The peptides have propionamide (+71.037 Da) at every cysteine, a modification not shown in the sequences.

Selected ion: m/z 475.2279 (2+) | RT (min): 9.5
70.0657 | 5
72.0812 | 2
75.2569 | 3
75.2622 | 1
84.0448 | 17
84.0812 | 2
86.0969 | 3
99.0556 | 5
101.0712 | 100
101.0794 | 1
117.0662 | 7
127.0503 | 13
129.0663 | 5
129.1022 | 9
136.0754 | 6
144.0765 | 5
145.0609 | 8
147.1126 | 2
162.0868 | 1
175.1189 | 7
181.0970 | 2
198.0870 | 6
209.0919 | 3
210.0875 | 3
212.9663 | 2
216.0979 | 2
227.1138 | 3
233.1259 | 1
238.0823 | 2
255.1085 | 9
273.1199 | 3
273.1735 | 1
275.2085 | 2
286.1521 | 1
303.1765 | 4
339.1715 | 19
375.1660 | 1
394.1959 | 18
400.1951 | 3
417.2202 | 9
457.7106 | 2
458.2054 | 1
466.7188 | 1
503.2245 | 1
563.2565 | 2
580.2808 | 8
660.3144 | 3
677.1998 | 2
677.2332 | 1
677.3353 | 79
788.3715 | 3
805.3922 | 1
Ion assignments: 70.0657 [Imm-P]; 84.0448 [Imm-Q-NH3]; 101.0712 [Imm-Q]; 117.0662 [a2]; 127.0503 [b2-H2O]; 136.0754 [Imm-Y]; 145.0609 [b2]; 175.1189 [y1]; 198.0870 [internal SQ-H2O]; 216.0979 [internal SQ]; 255.1085 [b3-H2O]; 273.1199 [b3]; 286.1521 [y2-NH3]; 303.1765 [y2]; 339.1715 [y5++]; 375.1660 [internal PYN]; 400.1951 [y3-NH3]; 417.2202 [y3]; 466.7188 [precursor-NH3++]; 503.2245 [internal QPYN]; 563.2565 [y4-NH3]; 580.2808 [y4]; 660.3144 [y5-NH3]; 677.3353 [y5]; 788.3715 [y6-NH3]; 805.3922 [y6]
Peptide call: GSQPYNQR [99%]
Modifications: none
Formula: C39H60N14O14
Calculated mass: 948.4413 Da
Precursor mass error: -0.1 ppm
Explained intensity: 79%
Backbone bonds with an ion: 6 of 7
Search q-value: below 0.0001
Protein: Plasmolipin (PLLP, A6H7B0)
Measured neutral mass: 948.441 Da

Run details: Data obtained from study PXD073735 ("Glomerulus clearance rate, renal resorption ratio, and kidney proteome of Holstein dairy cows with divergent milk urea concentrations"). Species: Bos taurus. The sample was digested using trypsin. Measured on Q Exactive HF.